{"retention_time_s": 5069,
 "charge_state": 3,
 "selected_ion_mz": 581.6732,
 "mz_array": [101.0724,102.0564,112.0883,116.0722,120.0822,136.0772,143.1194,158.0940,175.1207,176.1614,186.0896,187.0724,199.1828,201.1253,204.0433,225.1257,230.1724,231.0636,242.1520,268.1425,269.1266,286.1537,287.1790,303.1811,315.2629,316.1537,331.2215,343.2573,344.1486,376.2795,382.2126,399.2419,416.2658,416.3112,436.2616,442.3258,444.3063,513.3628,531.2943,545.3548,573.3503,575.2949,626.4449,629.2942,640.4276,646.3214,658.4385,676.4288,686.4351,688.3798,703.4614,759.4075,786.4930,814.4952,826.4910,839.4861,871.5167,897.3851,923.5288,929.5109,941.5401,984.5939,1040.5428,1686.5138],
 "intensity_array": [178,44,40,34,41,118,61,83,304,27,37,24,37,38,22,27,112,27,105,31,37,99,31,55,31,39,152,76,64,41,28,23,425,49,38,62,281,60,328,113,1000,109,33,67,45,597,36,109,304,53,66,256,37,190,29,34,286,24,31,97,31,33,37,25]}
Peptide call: (+229.16)-TLELQGLIN(+0.98)DLQR, probability 99%
Modified residues: a TMT 6/10/11-plex tag on the N-terminus and deamidation on N9; Formula: C73[13C]4H132N19[15N]O25; Monoisotopic mass: 1741.9777 Da; Precursor mass error: +11.5 ppm; Backbone bonds with an ion: 12 of 12; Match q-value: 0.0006; Protein match: Desmoplakin (Dsp, E9Q557); Measured neutral mass: 1741.998 Da
Annotation:
| m/z | ion |
|---|---|
| 101.0724 | immonium Q |
| 102.0564 | immonium E |
| 112.0883 | immonium R-NH3 |
| 158.0940 | y1-NH3 |
| 175.1207 | y1 |
| 186.0896 | internal QG |
| 230.1724 | cleaved tag |
| 231.0636 | internal N(+0.98)D |
| 242.1520 | internal LQ |
| 286.1537 | y2-NH3 |
| 303.1811 | y2 |
| 331.2215 | b1 |
| 344.1486 | internal IN(+0.98)D |
| 399.2419 | y3-NH3 |
| 416.2658 | y3 |
| 416.3112 | a2 |
| 444.3063 | b2 |
| 531.2943 | y4 |
| 545.3548 | a3 |
| 573.3503 | b3 |
| 629.2942 | y5-NH3 |
| 646.3214 | y5 |
| 658.4385 | a4 |
| 686.4351 | b4 |
| 759.4075 | y6 |
| 814.4952 | b5 |
| 871.5167 | b6 |
| 929.5109 | y8 |
| 984.5939 | b7 |
| 1040.5428 | y9-NH3 |

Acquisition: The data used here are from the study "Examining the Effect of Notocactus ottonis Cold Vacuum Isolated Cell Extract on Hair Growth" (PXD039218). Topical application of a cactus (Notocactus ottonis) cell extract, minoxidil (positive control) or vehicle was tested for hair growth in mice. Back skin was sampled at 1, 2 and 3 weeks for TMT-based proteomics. Sample details: organism: Mus musculus; material: skin; treatment: vehicle (propylene glycol, ethanol, water); time: 1 week; fraction: 4. The peptides result from digestion with trypsin. Note that the data were acquired on Q Exactive with HCD fragmentation.